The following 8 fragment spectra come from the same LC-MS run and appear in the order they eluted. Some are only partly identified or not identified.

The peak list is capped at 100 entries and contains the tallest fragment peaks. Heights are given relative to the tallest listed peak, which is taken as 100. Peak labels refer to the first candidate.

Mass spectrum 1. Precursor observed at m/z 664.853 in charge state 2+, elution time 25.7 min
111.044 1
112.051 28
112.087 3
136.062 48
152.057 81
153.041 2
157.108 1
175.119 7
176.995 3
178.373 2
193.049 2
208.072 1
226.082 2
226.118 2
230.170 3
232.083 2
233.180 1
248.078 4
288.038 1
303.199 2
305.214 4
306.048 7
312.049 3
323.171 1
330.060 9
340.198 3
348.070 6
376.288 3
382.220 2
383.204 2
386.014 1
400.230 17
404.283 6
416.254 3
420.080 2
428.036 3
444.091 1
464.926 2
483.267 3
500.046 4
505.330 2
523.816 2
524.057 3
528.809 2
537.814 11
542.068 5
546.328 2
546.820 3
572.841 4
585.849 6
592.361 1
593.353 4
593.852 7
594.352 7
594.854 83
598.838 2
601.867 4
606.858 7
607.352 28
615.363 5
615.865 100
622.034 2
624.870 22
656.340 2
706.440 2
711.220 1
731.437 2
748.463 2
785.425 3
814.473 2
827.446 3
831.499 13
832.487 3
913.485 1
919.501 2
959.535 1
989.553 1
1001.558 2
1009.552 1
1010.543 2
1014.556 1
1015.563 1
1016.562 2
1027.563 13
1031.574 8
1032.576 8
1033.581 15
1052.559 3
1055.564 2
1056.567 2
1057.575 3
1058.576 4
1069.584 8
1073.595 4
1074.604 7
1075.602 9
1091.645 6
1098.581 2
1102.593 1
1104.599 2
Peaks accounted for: y1 +R at 175.119, y3 +PQ at 400.230, b1 +[+304.2071]-V at 404.283, b2 +T at 505.330, b3 +S at 592.361, b4 +R at 748.463, y1-H2O at 157.108, y3-H2O at 382.220, y3-NH3 at 383.204, y4-H3PO4 at 483.267, y7-H3PO4 at 827.446, b4-NH3 at 731.437, b5-H3PO4 at 831.499, b5-H3PO4²⁺ at 416.254, b7-H3PO4²⁺ at 528.809, a1 at 376.288, parent-H3PO4²⁺ at 615.865, parent-NH3²⁺ at 656.340, imm R-NH3 at 112.087, cleaved tag at 305.214
Call: [+304.2071]-VTSRT[+79.9663]PQR
Probability: 99%
Calculated monoisotopic mass: 1327.6934 Da | Measured neutral mass: 1327.691 Da

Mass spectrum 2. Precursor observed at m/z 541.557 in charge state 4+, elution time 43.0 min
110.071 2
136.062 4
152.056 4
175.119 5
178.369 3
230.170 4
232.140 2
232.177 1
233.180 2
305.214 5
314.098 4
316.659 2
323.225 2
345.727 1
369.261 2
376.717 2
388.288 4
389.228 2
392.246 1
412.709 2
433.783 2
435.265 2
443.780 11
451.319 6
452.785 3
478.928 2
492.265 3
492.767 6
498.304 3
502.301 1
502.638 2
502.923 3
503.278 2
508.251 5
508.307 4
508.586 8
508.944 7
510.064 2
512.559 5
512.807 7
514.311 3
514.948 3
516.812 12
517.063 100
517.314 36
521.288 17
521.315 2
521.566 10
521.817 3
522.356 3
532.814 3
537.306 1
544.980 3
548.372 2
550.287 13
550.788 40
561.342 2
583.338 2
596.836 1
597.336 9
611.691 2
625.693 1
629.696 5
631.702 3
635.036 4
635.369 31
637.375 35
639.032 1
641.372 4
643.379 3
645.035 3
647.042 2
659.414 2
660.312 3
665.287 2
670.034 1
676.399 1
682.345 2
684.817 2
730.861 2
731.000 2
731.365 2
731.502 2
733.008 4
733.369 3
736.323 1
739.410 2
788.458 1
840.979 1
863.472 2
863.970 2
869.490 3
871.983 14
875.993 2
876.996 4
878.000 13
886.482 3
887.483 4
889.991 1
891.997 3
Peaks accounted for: y1 +K[+304.2071] at 451.319, y2 +A at 522.356, y3 +H at 659.414, y4 +E at 788.458, y6²⁺ +ER at 537.306, y7³⁺ +K[+304.2071] at 502.638, y9²⁺ +VS[+79.9663] at 886.482, b1 +[+304.2071]-S at 392.246, b5-H3PO4²⁺ at 561.342, parent-H3PO4⁴⁺ at 517.063, imm H at 110.071, cleaved tag at 305.214, parent-H3PO4⁴⁺ isotope at 517.314
Call: [+304.2071]-SVS[+79.9663]K[+304.2071]EREHAK[+304.2071]
Probability: 90%
Alternative assignments: [+304.2071]-S[+79.9663]VSK[+304.2071]EREHAK[+304.2071] (confidence 10%)
Same sequence; the site is what is uncertain.
Calculated monoisotopic mass: 2162.2031 Da | Measured neutral mass: 2162.199 Da

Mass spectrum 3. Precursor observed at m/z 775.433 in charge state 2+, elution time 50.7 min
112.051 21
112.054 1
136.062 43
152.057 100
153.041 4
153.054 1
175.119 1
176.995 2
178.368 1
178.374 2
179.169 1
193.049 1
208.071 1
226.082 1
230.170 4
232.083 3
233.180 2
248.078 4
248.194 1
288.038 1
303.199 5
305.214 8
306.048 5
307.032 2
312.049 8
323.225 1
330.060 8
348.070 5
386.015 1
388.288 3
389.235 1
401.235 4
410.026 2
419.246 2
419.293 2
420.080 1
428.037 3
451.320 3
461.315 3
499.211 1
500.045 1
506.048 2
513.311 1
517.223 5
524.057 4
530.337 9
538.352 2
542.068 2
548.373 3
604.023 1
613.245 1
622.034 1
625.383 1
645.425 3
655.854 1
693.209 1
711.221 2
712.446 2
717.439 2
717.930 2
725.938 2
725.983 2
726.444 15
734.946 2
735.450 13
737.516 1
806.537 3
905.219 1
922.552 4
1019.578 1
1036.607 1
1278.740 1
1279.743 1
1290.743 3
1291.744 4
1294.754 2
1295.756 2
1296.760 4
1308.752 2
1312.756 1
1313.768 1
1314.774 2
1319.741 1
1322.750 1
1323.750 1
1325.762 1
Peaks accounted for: y1 +K[+304.2071] at 451.320, y2 +S at 538.352, y3 +S at 625.383, y6 +PSL at 922.552, b1 +[+304.2071]-R at 461.315, b2-H3PO4 at 530.337, parent-H3PO4²⁺ at 726.444, cleaved tag at 305.214
Call: [+304.2071]-RS[+79.9663]PSLSSK[+304.2071]
Probability: 90%
Calculated monoisotopic mass: 1548.8522 Da | Measured neutral mass: 1548.851 Da

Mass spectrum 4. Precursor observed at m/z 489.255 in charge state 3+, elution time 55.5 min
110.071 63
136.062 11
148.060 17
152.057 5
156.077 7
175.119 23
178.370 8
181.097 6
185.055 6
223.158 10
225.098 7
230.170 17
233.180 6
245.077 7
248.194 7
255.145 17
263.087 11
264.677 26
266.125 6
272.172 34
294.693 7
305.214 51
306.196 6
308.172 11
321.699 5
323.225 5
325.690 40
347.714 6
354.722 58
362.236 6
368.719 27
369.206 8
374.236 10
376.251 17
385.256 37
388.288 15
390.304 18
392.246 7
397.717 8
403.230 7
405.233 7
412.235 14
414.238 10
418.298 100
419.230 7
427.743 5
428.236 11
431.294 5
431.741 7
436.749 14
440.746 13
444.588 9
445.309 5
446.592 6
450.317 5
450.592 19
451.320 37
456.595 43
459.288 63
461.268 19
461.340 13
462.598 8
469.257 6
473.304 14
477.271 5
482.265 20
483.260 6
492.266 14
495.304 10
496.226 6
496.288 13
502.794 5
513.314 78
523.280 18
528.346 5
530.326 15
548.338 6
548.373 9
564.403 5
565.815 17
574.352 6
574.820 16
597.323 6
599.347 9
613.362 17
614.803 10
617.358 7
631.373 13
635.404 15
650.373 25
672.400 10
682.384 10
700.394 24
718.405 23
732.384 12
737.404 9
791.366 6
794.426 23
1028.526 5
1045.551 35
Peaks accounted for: y1 +R at 175.119, y2 +P at 272.172, y3 +L at 385.256, y4 +Q at 513.314, y5 +H at 650.373, y5²⁺ at 325.690, y6 +S at 737.404, y6²⁺ at 369.206, y7 +G at 794.426, y7²⁺ at 397.717, b1 +[+304.2071]-S at 392.246, y2-NH3 at 255.145, y4-H2O at 495.304, y4-NH3 at 496.288, b2-H3PO4 at 461.268, b3-H3PO4 at 574.352, b4-H3PO4 at 631.373, b5-H3PO4 at 718.405, b6-H3PO4²⁺ at 428.236, b7-H3PO4²⁺ at 492.266, parent-H3PO4³⁺ at 456.595, imm H at 110.071, cleaved tag at 305.214
Call: [+304.2071]-SS[+79.9663]LGSHQLPR
Probability: 90%
Alternative assignments: [+304.2071]-S[+79.9663]SLGSHQLPR (confidence 5%)
Same sequence; the site is what is uncertain.
Calculated monoisotopic mass: 1464.7411 Da | Measured neutral mass: 1464.743 Da

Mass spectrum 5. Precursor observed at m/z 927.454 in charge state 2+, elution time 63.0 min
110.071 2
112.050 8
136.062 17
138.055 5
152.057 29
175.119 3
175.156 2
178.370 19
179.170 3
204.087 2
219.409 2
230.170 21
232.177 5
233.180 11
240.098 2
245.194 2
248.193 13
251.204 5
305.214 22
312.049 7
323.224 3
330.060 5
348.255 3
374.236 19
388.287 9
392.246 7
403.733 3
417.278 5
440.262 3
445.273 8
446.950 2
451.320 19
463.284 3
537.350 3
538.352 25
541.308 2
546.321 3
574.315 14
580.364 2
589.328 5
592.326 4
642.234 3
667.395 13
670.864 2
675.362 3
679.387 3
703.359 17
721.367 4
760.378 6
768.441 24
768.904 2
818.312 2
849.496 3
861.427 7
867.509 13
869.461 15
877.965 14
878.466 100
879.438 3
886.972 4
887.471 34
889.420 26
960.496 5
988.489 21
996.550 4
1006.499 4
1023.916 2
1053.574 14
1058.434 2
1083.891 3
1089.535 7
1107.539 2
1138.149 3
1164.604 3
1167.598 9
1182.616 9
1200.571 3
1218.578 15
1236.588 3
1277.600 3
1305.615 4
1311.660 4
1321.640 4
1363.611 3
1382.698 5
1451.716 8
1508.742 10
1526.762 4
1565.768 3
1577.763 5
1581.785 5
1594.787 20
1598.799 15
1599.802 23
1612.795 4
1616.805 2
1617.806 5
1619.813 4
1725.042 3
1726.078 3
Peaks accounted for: y1 +K[+304.2071] at 451.320, y2 +S at 538.352, y3 +E at 667.395, y4 +T at 768.441, y5 +V at 867.509, y6 +E at 996.550, y7 +G at 1053.574, y8 +E at 1182.616, y9 +E at 1311.660, y10 +A at 1382.698, y5-H2O at 849.496, y8-H2O at 1164.604, b2-H3PO4 at 445.273, b3-H3PO4 at 574.315, b4-H3PO4 at 703.359, b5-H3PO4 at 760.378, b6-H3PO4 at 889.420, b7-H3PO4 at 988.489, b8-H3PO4 at 1089.535, b9-H3PO4 at 1218.578, b10-H3PO4 at 1305.615, parent-H3PO4²⁺ at 878.466, cleaved tag at 305.214
Call: [+304.2071]-S[+79.9663]AEEGEVTESK[+304.2071]
Probability: 99%
Calculated monoisotopic mass: 1852.8952 Da | Measured neutral mass: 1852.893 Da

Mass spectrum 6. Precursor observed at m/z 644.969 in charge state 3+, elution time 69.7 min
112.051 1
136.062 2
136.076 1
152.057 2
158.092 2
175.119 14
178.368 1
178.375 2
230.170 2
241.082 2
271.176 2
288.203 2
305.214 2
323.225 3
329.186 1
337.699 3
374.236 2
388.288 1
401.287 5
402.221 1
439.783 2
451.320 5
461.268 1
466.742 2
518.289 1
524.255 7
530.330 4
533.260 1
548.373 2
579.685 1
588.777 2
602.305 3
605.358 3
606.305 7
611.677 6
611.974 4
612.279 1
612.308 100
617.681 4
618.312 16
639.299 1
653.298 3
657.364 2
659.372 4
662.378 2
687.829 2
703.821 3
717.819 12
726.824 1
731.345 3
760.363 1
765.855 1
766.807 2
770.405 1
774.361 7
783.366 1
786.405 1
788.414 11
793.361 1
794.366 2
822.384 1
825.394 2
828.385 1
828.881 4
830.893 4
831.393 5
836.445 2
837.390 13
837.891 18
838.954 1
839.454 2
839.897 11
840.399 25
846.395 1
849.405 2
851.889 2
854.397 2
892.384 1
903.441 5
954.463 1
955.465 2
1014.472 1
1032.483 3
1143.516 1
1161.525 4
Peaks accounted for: y1 +R at 175.119, y2 +L at 288.203, y3 +L at 401.287, y4 +E at 530.330, y5 +E at 659.372, y6 +E at 788.414, y7 +D at 903.441, y8 +E at 1032.483, y9 +E at 1161.525, y11²⁺ +GR at 687.829, y12²⁺ +S at 731.345, b10²⁺ at 766.807, y1-NH3 at 158.092, y2-NH3 at 271.176, y6-H2O at 770.405, y8-H2O at 1014.472, y9-H2O at 1143.516, b2-H3PO4 at 461.268, b3-H3PO4 at 518.289, b4-H3PO4²⁺ at 337.699, b5-H3PO4²⁺ at 402.221, b6-H3PO4²⁺ at 466.742, b7-H3PO4²⁺ at 524.255, b8-H3PO4²⁺ at 588.777, b9-H3PO4²⁺ at 653.298, b10-H3PO4²⁺ at 717.819, b11-H3PO4²⁺ at 774.361, parent-H3PO4³⁺ at 612.308, cleaved tag at 305.214
Call: [+304.2071]-S[+79.9663]SGREEDEEELLR
Probability: 90%
Alternative assignments: [+304.2071]-SS[+79.9663]GREEDEEELLR (confidence 5%)
Same sequence; the site is what is uncertain.
Calculated monoisotopic mass: 1931.8798 Da | Measured neutral mass: 1931.885 Da

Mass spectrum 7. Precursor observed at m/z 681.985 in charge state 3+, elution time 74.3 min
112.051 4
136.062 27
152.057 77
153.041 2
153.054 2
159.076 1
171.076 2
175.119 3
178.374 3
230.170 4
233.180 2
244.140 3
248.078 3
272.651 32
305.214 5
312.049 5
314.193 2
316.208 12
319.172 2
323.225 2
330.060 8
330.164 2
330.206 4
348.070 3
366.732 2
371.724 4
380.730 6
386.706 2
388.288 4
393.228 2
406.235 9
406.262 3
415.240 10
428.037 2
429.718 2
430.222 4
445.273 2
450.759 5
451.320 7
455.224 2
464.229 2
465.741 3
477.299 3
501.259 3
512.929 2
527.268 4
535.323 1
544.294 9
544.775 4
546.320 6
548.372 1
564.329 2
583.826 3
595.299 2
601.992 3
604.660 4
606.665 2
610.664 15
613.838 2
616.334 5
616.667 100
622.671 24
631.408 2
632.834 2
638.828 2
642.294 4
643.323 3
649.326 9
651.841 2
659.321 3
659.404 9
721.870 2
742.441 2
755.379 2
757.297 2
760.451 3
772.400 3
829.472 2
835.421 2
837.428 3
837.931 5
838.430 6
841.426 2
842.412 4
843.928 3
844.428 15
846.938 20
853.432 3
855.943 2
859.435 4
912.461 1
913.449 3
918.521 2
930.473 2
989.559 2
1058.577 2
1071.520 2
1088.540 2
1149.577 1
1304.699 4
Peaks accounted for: y1 +R at 175.119, y6 at 757.297, b1 +[+304.2071]-T at 406.262, b2 +A at 477.299, y2-H3PO4 at 244.140, y5-H3PO4 at 544.294, y5-H3PO4²⁺ at 272.651, y6-H3PO4 at 659.321, y6-H3PO4²⁺ at 330.164, y7-H3PO4 at 772.400, y7-H3PO4²⁺ at 386.706, y8-H3PO4 at 859.435, y8-H3PO4²⁺ at 430.222, y9-H3PO4 at 930.473, y9-H3PO4²⁺ at 465.741, y10-H3PO4²⁺ at 501.259, y11-H3PO4 at 1088.540, y11-H3PO4²⁺ at 544.775, y12-H3PO4²⁺ at 595.299, y13-H3PO4²⁺ at 651.841, b3-H3PO4 at 546.320, b4-H3PO4 at 659.404, b5-H3PO4 at 760.451, b7-H3PO4 at 918.521, b8-H3PO4 at 989.559, b11-H3PO4 at 1304.699, parent-H3PO4³⁺ at 649.326, cleaved tag at 305.214
Call: [+304.2071]-TAS[+79.9663]LTSAASIDGSRS[+79.9663]R
Probability: 65%
Alternative assignments: [+304.2071]-TAS[+79.9663]LTSAASIDGS[+79.9663]RSR (confidence 30%)
Same sequence; the site is what is uncertain.
Measured neutral mass: 2042.933 Da

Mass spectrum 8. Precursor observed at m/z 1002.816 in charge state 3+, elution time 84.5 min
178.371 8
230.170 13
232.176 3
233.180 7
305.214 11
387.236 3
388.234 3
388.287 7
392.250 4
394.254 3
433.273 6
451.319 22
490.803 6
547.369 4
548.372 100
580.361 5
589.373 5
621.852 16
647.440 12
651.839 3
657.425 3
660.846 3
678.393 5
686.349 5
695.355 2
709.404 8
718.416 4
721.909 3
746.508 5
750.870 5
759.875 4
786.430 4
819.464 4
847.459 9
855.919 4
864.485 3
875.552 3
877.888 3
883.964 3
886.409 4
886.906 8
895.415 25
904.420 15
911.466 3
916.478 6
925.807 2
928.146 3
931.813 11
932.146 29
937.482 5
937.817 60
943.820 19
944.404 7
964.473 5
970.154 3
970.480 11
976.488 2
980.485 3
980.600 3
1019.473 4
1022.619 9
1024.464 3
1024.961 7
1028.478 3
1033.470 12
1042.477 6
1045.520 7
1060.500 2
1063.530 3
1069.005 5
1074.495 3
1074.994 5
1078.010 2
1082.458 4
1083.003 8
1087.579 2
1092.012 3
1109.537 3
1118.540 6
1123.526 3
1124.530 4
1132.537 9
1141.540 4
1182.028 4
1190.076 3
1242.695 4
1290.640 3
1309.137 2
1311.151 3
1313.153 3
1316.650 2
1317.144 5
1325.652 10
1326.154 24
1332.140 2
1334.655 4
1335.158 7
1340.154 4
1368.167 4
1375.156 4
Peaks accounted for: y1 +K[+304.2071] at 451.319, y2 +E at 580.361, y3 +E at 709.404, y5 +SD at 911.466, b1 +[+304.2071]-Q at 433.273, b3 +K[+304.2071]D at 980.600, b3²⁺ at 490.803, b5 +FD at 1242.695, b5²⁺ at 621.852, b6²⁺ +I at 678.393, b7²⁺ +S at 721.909, b8²⁺ +E at 786.430, b13²⁺ at 1092.012, y6-H3PO4 at 980.485, b13-H2O²⁺ at 1083.003, parent-H3PO4³⁺ at 970.154, cleaved tag at 305.214
Call: [+304.2071]-QK[+304.2071]DFDISEQNDS[+79.9663]SDEEK[+304.2071]
Probability: 80%
Alternative assignments: [+304.2071]-QK[+304.2071]DFDISEQNDSS[+79.9663]DEEK[+304.2071] (confidence 10%)
Same sequence; the site is what is uncertain.
Measured neutral mass: 3005.426 Da

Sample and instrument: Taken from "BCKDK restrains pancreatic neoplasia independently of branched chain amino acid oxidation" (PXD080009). Source organism: Mus musculus. Mouse pancreas tissue from a KRAS G12D PanIN model was analysed to study the role of BCKDK and BCKDH complex loss in pancreatic neoplasia. Phosphopeptides were enriched and quantified with TMT 16-plex labelling. Experimental condition: material: pancreas tissue; extract: phosphopeptide enrichment (Fe-NTA). The protein sample was treated with trypsin for digestion. The measurements used Orbitrap Fusion Lumos as the mass spectrometer and HCD for fragmentation.